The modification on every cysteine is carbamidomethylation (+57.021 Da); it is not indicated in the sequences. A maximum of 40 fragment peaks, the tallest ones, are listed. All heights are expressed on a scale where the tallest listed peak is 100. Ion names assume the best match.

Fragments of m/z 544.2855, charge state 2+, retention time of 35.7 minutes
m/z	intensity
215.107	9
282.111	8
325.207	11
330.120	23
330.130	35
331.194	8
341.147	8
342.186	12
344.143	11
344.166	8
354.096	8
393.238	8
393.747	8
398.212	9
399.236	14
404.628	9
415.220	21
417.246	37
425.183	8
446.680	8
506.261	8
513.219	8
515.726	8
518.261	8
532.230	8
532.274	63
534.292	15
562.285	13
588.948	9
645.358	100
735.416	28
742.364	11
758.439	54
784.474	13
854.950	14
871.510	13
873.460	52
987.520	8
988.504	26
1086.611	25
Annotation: y3 = 417.246 | y4 = 532.274 | y5 = 645.358 | y6 = 758.439 | y7 = 873.460 | y8 = 988.504 | b3 = 330.130 | y3-H2O = 399.236 | int. DDL = 344.143
Best candidate: VDDLIDLER
Conf.: confident
PTMs: none
Chemical formula: C46H78N12O18
Precursor error: +0.7 ppm
Explained intensity: 53%
Observed mass: 1086.556 Da
Order taken from the database: L7-R9

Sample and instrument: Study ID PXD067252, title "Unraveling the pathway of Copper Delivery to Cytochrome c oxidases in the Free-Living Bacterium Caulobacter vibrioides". The sample material stems from Caulobacter vibrioides NA1000. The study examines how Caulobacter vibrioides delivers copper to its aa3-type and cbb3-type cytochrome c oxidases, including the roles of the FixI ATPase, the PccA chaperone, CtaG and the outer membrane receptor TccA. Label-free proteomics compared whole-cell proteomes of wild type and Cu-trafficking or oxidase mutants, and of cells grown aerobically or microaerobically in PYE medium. Experimental condition: strain: NA1000; material: whole cells. Enzymatic digestion was performed using trypsin. MS/MS acquired on timsTOF Pro.